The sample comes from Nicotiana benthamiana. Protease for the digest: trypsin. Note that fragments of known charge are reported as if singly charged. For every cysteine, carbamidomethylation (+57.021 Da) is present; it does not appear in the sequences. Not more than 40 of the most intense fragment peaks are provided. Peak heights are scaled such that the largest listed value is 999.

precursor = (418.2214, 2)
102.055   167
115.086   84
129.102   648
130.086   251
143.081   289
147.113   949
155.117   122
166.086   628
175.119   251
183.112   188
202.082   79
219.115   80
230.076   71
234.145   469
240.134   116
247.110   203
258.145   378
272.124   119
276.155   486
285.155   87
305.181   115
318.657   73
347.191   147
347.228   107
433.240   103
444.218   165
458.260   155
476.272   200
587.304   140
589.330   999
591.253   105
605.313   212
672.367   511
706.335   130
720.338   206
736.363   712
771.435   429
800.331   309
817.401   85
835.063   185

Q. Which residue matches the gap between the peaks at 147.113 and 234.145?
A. The two peaks differ by 87.032; this matches serine (S), residue mass 87.032.

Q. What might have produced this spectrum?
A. VM(+15.99)GVQASK, probability 0.99

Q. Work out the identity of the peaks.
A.
y6: 589.330
y1: 147.113
y7: 736.363
y1-H2O: 129.102
y7-CH4SO: 672.367
y2: 234.145
y5-NH3++: 258.145
y1-NH3: 130.086
b2: 247.110
b2-CH4SO: 183.112
b3-CH4SO: 240.134
y3: 305.181
y4: 433.240
int. GVQ: 285.155
a2: 219.115

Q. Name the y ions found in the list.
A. y1, y2, y3, y4, y6 and y7.